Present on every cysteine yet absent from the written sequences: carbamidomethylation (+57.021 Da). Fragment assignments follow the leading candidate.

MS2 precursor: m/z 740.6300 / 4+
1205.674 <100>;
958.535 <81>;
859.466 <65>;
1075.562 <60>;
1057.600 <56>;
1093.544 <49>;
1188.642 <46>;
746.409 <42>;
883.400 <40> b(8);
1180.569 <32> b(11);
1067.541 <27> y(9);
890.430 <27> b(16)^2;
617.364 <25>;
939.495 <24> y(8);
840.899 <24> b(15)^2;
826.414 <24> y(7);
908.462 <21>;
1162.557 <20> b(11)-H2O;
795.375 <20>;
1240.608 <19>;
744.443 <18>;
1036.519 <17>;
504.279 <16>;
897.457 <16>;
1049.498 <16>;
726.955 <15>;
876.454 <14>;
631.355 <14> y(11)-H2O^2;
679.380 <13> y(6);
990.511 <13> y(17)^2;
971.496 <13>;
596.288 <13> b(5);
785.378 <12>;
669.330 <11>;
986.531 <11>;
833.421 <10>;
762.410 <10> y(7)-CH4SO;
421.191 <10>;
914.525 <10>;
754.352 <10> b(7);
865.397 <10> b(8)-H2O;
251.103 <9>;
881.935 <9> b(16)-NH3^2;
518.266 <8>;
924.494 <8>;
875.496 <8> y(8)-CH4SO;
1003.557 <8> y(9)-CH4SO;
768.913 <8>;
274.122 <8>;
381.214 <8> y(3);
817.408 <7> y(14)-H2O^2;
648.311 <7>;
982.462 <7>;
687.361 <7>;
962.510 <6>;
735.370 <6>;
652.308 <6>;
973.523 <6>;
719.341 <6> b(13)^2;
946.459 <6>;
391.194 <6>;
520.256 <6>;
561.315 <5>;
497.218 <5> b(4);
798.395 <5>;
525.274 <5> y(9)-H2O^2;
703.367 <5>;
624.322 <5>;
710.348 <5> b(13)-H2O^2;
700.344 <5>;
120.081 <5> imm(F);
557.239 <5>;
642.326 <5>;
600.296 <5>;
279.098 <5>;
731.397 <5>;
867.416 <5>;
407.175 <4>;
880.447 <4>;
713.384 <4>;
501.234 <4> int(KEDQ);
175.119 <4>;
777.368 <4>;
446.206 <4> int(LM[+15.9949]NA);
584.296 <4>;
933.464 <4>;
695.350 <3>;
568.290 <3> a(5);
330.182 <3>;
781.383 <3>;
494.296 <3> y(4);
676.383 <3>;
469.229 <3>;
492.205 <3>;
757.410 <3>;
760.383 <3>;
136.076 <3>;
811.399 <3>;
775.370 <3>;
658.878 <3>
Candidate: LMDHVGTEPSIKEDQVIQLM[+15.9949]NAIFSK (prob. 0.99)
Monoisotopic mass: 2958.4831 Da | Precursor mass error: +2.6 ppm | Matched intensity: 28% | Cleavages seen: 15 of 25 | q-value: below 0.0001 | Source protein: Dolichyl-diphosphooligosaccharide--protein glycosyltransferase subunit 2 (RPN2, P04844) | Residues: 218-243 | Species: Homo sapiens | Precursor neutral mass: 2958.491 Da
Probably mixed in: LCFVVDIINQTR [z=2] - y(1) 175.119, b(2) 274.122, b(3) 421.191, y(4) 518.266, b(4) 520.256, y(7) 859.466, y(8) 958.535, y(9) 1057.600

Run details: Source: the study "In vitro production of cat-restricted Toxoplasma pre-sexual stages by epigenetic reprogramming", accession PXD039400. Species listed for the study: Homo sapiens and Toxoplasma gondii RH. The protease used was trypsin. The instrument in this experiment was Q Exactive HF.